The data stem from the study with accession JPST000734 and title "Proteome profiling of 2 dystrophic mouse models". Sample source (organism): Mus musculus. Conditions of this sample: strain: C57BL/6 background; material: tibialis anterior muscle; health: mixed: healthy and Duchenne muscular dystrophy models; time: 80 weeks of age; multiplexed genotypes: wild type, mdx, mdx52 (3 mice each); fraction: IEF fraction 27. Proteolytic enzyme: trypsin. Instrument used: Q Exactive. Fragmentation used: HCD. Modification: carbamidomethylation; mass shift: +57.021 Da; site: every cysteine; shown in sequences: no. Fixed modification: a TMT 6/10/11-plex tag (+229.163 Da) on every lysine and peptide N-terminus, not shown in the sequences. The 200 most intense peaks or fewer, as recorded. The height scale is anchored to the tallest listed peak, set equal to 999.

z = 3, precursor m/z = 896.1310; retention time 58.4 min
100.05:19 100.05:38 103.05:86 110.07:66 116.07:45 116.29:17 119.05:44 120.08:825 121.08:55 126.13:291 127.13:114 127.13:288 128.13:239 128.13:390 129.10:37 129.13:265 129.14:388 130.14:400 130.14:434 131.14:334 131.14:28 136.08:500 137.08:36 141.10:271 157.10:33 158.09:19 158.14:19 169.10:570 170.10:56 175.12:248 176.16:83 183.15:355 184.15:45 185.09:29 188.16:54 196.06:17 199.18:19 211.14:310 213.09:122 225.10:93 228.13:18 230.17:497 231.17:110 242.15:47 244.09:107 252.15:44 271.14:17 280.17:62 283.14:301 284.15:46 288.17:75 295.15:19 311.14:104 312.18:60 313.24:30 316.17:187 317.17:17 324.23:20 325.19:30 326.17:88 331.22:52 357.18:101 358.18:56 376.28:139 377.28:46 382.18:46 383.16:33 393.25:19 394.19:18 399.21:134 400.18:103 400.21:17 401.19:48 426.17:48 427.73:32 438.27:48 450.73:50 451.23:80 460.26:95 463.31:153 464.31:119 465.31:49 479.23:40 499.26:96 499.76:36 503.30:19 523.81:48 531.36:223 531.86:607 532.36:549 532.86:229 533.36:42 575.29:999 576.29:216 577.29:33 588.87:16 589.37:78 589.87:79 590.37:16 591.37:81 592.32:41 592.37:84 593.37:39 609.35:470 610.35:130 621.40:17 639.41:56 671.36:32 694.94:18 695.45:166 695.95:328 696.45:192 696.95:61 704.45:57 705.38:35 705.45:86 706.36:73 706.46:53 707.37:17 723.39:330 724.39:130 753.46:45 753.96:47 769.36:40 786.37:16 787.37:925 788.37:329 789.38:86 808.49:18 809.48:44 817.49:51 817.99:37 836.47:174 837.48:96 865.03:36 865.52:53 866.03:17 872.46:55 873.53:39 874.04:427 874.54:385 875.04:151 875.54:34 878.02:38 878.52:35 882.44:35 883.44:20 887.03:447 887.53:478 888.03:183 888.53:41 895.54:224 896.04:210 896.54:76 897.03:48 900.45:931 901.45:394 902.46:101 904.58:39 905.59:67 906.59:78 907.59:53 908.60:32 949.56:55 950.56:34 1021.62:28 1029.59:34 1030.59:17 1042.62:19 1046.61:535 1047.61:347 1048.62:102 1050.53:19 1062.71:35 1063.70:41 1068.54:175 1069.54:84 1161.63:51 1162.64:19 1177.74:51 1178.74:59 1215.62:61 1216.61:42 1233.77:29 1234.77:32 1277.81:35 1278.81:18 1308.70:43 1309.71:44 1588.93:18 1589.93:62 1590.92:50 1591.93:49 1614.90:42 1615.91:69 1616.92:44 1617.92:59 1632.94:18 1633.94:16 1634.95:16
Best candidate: TEDPDLPAFYFDPLINPISHR (almost certain)
Molecular formula: C122[13C]4H185N28[15N]O36; Calculated mass: 2685.3642 Da; Mass error: +2.6 ppm; Protein: Pre-mRNA-processing-splicing factor 8 (Prpf8, Q99PV0); Organism: Mus musculus; Measured neutral mass: 2685.371 Da; Order taken from the database: P4-D5, P7-A8, P17-I18
What each peak is: y1 = 175.12; y2 = 312.18; y3 = 399.21; y5 = 609.35; y6 = 723.39; y7 = 836.47; y8 = 949.56; y9 = 1046.61; y9^2 = 523.81; y10 = 1161.63; y11 = 1308.70; b1 = 331.22; b2 = 460.26; b3 = 575.29; b5 = 787.37; b6 = 900.45; b8 = 1068.54; b9 = 1215.62; y1-17 = 158.09; y2-17 = 295.15; y3-17 = 382.18; y5-17 = 592.32; y6-18 = 705.38; y6-17 = 706.36; y9-17 = 1029.59; b5-18 = 769.36; b6-18 = 882.44; b8-18 = 1050.53; a6 = 872.46; int(PA-28) = 141.10; int(PA) = 169.10; int(LP-28) = 183.15; int(DP-28) = 185.09; int(LP) = 211.14; int(DP) = 213.09; int(SH) = 225.10; int(IN) = 228.13; int(FY-28) = 283.14; int(FY) = 311.14; int(PAF) = 316.17; int(PLI) = 324.23; int(INP) = 325.19; int(PDL) = 326.17; int(YFD) = 426.17; int(PLIN) = 438.27; int(PAFY) = 479.23; imm(H) = 110.07; imm(F) = 120.08; imm(Y) = 136.08; intact tag = 230.17; reporter ion = 126.13; reporter ion = 127.13; reporter ion = 127.13; reporter ion = 128.13; reporter ion = 128.13; reporter ion = 129.13; reporter ion = 129.14; reporter ion = 130.14; reporter ion = 130.14; reporter ion = 131.14; reporter ion = 131.14; imm(F) isotope = 121.08; imm(Y) isotope = 137.08; int(PA) isotope = 170.10; int(LP-28) isotope = 184.15; intact tag isotope = 231.17; int(FY-28) isotope = 284.15; int(PAF) isotope = 317.17; y3 isotope = 400.21; b3 isotope = 576.29; b3 2nd isotope = 577.29; y5 isotope = 610.35; y6-17 isotope = 707.37; y6 isotope = 724.39; b5 isotope = 788.37; b5 2nd isotope = 789.38; y7 isotope = 837.48; b6-18 isotope = 883.44; b6 isotope = 901.45; b6 2nd isotope = 902.46; y8 isotope = 950.56; y9-17 isotope = 1030.59; y9 isotope = 1047.61; y9 2nd isotope = 1048.62; b8 isotope = 1069.54; y10 isotope = 1162.64; y11 isotope = 1309.71